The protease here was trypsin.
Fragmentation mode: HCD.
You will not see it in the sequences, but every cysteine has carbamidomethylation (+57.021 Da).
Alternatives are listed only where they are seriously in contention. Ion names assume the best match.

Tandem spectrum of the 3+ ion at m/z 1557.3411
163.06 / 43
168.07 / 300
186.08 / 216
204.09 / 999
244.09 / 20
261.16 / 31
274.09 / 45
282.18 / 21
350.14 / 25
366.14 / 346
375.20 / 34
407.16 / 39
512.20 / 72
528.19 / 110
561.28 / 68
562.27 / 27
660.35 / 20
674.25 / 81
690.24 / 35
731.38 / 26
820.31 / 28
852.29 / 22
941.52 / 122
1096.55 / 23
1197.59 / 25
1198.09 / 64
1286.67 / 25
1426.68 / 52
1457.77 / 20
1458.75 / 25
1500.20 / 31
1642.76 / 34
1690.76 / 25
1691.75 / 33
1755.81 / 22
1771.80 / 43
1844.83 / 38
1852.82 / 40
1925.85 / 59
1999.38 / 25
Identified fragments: nothing assigned
Likeliest peptide: none found
Measured neutral mass: 4669.001 Da